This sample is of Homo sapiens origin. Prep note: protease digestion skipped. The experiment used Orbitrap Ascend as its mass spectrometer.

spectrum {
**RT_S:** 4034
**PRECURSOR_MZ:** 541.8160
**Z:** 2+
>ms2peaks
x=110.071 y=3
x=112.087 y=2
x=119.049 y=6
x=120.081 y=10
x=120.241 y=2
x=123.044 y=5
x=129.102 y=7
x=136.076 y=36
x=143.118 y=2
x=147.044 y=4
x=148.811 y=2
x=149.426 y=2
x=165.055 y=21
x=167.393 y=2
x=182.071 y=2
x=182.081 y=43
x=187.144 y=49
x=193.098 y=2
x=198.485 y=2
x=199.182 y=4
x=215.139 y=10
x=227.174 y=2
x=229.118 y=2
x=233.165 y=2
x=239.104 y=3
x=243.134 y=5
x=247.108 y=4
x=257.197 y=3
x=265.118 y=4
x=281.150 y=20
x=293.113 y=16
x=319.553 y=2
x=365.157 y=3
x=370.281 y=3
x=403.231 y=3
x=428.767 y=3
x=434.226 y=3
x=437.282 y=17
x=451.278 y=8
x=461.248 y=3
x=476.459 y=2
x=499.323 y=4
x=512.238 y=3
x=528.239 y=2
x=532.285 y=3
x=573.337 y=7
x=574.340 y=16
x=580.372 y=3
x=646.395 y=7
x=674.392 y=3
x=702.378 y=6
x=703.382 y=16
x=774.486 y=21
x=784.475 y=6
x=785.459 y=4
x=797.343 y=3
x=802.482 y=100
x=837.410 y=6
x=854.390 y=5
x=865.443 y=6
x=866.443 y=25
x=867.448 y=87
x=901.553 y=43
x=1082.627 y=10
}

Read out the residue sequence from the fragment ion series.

Neutral precursor mass: 1081.617 Da, from m/z 541.8160 at charge 2+.

b series, read from the N-terminus, beginning at a proton (1.007):
b2 257.197: +256.190 = a mass that would fit K + K
b3 370.281: +113.084 = L/I
b4 499.323: +129.042 = E
b5 646.395: +147.072 = F
b? 802.482: +156.087 = maybe R, or G + V; order not shown
b? 901.553: +99.071 = V
What remains between the final b ion and the whole peptide (MH+, less water)? 163.06 = Y

These singly charged ions give only part of the sequence: (256.190 Da)LEF(156.087 Da)VY. L stands for leucine or isoleucine, which have the same mass.

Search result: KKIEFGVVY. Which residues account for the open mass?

The gap of 256.190 is KK, calculated 256.190.
The gap of 156.087 is GV, calculated 156.090.
Calculated mass 1081.617 Da; observed 1081.617 Da.

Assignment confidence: firm, 99%
Labelled peaks: y1 at 182.081, y2 at 281.150, b2 at 257.197, b3 at 370.281, b4 at 499.323, b5 at 646.395, b7 at 802.482, b8 at 901.553, b8^2+ at 451.278, b7-18 at 784.475, b7-17 at 785.459, a7 at 774.486, precursor at 1082.627, internal-IE-28 at 215.139, internal-IE at 243.134, internal-FGVV at 403.231, immonium F at 120.081, immonium Y at 136.076